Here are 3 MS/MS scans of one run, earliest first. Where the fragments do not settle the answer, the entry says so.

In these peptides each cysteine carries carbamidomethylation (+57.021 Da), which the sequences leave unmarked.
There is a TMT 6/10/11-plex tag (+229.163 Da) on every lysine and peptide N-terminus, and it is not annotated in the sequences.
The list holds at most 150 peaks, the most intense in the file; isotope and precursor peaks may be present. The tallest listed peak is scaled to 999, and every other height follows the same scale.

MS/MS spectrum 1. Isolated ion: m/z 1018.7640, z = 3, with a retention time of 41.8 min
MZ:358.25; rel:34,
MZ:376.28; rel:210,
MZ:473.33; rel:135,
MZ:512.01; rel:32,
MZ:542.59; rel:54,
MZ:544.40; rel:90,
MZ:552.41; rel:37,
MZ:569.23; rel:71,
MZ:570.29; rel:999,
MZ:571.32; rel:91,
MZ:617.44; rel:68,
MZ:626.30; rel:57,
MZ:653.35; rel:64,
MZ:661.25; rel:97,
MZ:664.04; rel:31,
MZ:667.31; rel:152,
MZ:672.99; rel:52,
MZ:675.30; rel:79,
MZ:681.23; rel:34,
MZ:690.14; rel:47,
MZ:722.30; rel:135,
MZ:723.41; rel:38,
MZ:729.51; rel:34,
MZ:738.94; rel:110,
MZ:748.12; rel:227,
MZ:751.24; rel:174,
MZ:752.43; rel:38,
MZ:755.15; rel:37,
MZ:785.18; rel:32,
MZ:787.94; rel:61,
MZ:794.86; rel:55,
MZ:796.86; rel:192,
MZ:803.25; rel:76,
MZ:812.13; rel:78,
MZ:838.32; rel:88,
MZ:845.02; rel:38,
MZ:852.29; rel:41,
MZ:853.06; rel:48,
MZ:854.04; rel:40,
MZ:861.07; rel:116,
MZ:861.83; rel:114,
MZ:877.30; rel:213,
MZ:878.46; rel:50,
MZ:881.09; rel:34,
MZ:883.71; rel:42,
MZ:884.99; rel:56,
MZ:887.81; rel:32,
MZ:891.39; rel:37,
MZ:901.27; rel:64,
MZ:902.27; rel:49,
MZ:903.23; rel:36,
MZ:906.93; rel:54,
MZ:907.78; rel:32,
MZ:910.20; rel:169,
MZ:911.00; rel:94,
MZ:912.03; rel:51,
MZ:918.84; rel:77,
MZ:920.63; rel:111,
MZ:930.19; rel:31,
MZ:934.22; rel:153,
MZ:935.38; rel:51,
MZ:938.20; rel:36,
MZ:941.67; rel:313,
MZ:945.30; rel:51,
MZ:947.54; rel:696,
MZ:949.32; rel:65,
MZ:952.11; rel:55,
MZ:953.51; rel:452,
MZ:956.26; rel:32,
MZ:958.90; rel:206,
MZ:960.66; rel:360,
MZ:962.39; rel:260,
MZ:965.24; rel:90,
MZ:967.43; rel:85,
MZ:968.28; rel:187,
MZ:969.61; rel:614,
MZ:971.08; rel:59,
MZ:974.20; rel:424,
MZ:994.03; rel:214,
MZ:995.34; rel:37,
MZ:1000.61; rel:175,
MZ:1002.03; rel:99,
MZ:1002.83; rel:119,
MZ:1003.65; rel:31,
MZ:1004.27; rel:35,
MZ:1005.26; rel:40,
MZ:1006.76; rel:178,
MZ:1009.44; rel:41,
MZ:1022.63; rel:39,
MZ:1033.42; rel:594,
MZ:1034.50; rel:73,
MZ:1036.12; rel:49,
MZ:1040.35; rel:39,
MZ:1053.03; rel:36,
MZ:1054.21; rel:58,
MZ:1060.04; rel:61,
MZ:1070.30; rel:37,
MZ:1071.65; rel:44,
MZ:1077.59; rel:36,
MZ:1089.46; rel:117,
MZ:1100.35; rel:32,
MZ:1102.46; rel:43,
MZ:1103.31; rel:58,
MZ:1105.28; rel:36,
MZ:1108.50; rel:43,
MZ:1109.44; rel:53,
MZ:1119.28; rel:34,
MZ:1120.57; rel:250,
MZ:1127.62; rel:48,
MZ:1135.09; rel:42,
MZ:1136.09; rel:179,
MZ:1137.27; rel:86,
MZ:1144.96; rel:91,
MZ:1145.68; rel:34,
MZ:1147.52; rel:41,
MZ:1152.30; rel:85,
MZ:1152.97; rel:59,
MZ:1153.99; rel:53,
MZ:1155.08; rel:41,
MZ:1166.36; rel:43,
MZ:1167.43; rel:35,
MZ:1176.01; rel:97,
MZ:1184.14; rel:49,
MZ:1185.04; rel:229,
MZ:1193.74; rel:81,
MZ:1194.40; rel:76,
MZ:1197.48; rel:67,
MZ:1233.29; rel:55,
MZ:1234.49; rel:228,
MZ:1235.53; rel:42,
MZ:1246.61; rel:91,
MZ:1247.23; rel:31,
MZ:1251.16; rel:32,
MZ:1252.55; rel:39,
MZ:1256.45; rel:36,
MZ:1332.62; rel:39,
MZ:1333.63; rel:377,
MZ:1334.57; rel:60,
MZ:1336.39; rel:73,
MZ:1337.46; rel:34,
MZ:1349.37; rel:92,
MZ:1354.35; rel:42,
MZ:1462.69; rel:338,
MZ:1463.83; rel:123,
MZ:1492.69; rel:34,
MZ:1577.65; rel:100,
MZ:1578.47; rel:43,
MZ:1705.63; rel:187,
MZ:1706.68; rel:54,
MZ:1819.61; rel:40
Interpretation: QDTSSEGVSNVEDQNDS(+79.97)DST(+79.97)PPK, 95%
Modifications: phosphorylation on S17 and phosphorylation on T20
Chemical formula: C111[13C]8H192N30[15N]2O57P2
Error: -3.0 ppm
Cleavages seen: 15 of 22
From protein: Zinc finger E-box-binding homeobox 1 (ZEB1, P37275)
Residues: 871-893
Organism: Homo sapiens
Ions assigned:
- y1, 376.28
- y2, 473.33
- y3, 570.29
- y3 isotope, 571.32
- y4-H3PO4, 653.35
- b4, 661.25
- b11++, 667.31
- y11-H3PO4++ or b5, 748.12
- y4, 751.24
- y4 isotope, 752.43
- y11++, 796.86
- y5, 838.32
- b6, 877.30
- b6 isotope, 878.46
- b7, 934.22
- y6, 953.51
- b16-H2O++ or y14-H2O++, 958.90
- y15-H3PO4++, 962.39
- y14++ or b16++, 968.28
- b8, 1033.42
- b8 isotope, 1034.50
- y17++, 1089.46
- b9 or y7, 1120.57
- y18-H2O++, 1144.96
- b19++, 1152.30
- y19++, 1197.48
- b10, 1234.49
- b11, 1333.63
- b11 isotope, 1334.57
- y9 or y22++, 1349.37
- b12, 1462.69
- b12 isotope, 1463.83
- b13, 1577.65
- b13 isotope, 1578.47
- b14, 1705.63
- b14 isotope, 1706.68

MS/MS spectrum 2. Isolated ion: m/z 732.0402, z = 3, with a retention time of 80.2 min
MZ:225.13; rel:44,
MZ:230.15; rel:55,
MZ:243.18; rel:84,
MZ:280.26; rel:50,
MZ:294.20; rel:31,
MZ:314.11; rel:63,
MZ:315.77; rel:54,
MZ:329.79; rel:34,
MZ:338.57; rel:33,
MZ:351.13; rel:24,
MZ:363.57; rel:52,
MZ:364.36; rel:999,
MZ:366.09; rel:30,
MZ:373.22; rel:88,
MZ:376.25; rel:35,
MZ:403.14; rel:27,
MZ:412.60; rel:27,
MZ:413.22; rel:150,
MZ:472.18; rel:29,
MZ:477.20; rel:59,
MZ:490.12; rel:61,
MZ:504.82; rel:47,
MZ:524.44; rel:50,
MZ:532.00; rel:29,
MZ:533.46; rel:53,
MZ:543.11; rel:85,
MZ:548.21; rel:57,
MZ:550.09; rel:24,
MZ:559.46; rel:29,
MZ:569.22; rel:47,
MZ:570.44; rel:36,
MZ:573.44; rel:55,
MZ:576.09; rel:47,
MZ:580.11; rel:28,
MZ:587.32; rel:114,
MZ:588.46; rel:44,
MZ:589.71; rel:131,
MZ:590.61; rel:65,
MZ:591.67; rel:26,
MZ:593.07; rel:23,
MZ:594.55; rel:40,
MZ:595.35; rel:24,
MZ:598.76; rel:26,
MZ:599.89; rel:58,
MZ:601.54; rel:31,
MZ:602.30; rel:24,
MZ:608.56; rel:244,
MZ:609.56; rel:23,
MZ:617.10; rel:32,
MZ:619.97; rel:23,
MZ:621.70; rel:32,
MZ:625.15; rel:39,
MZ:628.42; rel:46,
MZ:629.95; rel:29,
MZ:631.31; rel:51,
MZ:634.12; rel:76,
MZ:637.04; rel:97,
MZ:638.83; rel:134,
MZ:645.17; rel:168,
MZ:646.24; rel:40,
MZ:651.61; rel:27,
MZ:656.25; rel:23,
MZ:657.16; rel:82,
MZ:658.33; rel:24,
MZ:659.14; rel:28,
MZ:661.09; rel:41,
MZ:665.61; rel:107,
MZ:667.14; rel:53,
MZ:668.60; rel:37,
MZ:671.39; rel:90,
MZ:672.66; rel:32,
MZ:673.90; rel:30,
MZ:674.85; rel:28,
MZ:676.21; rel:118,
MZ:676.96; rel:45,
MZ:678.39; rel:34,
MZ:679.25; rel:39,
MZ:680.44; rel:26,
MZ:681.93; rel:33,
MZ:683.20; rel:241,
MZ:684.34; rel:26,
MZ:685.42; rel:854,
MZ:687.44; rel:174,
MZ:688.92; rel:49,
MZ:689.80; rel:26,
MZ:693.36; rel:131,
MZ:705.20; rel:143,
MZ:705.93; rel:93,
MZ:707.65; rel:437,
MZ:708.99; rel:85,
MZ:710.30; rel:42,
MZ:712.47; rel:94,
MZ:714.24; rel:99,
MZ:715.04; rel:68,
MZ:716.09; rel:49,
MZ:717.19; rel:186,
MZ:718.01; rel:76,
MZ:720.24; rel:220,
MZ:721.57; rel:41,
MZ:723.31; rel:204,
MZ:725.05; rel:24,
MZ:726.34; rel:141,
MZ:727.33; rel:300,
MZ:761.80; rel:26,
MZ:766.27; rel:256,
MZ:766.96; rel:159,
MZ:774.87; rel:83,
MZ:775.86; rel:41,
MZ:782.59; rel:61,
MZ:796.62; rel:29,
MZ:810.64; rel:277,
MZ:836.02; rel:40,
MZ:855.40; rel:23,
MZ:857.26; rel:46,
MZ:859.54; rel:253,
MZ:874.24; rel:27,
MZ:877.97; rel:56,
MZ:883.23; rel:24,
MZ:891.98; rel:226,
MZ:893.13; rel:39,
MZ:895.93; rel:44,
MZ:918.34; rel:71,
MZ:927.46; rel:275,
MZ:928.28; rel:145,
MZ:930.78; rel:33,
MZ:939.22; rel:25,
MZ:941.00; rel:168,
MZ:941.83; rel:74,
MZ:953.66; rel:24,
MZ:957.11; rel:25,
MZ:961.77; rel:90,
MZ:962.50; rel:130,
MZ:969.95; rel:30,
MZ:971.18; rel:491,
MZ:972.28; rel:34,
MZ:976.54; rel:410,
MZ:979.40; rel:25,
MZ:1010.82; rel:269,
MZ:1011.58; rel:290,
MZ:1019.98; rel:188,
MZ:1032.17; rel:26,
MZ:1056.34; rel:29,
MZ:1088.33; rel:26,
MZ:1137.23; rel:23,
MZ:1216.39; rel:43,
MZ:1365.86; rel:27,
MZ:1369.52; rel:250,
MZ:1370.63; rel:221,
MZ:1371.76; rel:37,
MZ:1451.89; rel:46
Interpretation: KAS(+79.97)PPSGLWSPAYASH, 95%
Modifications: phosphorylation on S3
Chemical formula: C92[13C]8H151N22[15N]2O29P
Error: -1.7 ppm
Cleavages seen: 11 of 15
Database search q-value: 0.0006
From protein: Nuclear pore membrane glycoprotein 210 (NUP210, Q8TEM1)
Residues: 1872-1887
Organism: Homo sapiens
Ions assigned:
- y2, 243.18
- y3, 314.11
- b3-H3PO4++, 364.36
- b3++ or b4-H3PO4++, 413.22
- y4, 477.20
- y5, 548.21
- b1, 587.32
- b8-H3PO4++, 589.71
- y12++, 637.04
- b8++, 638.83
- y6, 645.17
- y6 isotope, 646.24
- y13-H2O++, 676.21
- b9-H3PO4++, 683.20
- y13++, 685.42
- y7-H2O, 714.24
- b3-H3PO4, 727.33
- b10-H2O++, 766.27
- b11-H3PO4++, 774.87
- b12-H3PO4++, 810.64
- b12++, 859.54
- b13-H3PO4++, 891.98
- y8, 918.34
- b14-H3PO4++, 927.46
- b13++, 941.00
- b15-H3PO4++, 971.18
- b14++, 976.54
- b15++, 1019.98
- y10, 1088.33
- y13, 1369.52
- y13 isotope, 1370.63

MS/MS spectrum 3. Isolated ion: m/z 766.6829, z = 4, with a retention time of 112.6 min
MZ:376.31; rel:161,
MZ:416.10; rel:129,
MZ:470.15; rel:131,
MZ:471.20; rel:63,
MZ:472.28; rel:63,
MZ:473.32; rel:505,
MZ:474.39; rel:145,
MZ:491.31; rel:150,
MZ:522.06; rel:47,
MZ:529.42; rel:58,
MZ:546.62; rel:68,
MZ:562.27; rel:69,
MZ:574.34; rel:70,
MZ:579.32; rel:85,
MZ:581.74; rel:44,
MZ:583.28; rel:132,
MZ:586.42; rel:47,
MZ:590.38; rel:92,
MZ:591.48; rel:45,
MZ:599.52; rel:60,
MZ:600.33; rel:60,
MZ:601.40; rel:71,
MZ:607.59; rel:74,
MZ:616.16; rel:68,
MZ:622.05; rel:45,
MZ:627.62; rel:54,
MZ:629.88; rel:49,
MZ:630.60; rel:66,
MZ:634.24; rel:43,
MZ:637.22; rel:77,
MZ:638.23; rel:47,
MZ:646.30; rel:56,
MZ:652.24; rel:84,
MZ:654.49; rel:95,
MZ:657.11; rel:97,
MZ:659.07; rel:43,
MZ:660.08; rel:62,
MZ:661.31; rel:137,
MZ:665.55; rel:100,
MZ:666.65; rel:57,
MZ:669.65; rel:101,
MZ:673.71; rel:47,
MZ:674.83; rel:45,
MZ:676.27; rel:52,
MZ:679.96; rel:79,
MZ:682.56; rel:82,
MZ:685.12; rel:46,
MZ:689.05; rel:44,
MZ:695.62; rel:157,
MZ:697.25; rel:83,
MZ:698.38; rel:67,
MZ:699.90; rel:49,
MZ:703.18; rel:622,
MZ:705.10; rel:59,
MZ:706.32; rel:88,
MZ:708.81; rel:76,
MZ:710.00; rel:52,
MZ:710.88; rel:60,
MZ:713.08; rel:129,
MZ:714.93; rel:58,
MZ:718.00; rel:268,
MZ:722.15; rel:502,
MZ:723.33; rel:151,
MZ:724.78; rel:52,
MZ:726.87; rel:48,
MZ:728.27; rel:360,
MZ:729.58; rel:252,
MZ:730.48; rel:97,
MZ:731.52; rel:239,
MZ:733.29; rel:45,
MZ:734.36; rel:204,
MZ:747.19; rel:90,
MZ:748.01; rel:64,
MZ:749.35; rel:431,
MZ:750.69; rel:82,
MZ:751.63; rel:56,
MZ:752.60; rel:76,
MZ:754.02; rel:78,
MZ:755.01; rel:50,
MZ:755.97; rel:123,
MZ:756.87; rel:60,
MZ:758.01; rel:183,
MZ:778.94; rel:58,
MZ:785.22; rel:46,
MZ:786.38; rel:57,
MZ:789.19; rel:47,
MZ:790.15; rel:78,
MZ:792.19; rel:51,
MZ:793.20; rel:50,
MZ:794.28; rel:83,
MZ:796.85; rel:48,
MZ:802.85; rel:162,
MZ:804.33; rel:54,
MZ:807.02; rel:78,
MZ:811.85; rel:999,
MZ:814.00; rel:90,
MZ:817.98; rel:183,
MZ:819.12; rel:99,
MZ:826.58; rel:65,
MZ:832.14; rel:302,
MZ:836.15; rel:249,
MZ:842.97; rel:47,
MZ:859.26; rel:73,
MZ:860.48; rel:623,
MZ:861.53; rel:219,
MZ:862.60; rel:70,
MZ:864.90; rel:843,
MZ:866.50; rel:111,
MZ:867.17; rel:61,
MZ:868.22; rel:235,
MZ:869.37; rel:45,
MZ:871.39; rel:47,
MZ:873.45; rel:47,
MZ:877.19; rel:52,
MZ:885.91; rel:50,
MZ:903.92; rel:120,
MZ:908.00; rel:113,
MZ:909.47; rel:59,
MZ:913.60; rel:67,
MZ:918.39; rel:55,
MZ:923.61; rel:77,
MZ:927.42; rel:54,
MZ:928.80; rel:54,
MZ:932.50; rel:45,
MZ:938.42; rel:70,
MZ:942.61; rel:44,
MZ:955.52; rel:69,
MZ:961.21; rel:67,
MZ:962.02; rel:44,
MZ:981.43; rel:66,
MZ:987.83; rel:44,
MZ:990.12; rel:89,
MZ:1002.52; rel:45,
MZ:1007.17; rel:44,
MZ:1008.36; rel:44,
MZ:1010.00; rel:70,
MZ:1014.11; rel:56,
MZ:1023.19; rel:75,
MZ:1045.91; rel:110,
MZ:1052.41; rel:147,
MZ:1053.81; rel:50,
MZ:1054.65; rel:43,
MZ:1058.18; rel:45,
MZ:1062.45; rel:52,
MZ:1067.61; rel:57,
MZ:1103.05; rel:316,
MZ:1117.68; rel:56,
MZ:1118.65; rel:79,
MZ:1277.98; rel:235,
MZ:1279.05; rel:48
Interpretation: SIVSLMPEDQIS(+79.97)PVSEVLKPK, 70%; else SIVSLMPEDQISPVS(+79.97)EVLKPK, 30%
Positional isomers that this scan does not fully resolve.
From protein: Protein PRR14L (PRR14L, Q5THK1)
Residues: 571-591
Organism: Homo sapiens
Ions assigned, assuming the first:
- y1, 376.31
- y3++, 416.10
- y2, 473.32
- y2 isotope, 474.39
- b3, 529.42
- y11+++, 579.32
- b10++, 665.55
- y14+++, 703.18
- b11-H2O++, 713.08
- b11++, 722.15
- y9++, 728.27
- b5, 729.58
- b5 isotope, 730.48
- y10++, 811.85
- b6, 860.48
- b6 isotope, 861.53
- y11++, 868.22
- b14++, 903.92
- y15++, 1103.05

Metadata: In terms of species, the sample is from Homo sapiens. Sample details: strain: HEK293T; material: cells; extract: phosphopeptide enrichment (Fe-NTA); fraction: 1. The proteins had been digested by trypsin. Precursors were fragmented using CID; instrument: Orbitrap Fusion Lumos. Fragments were measured at unit resolution, so match them within 0.5 m/z.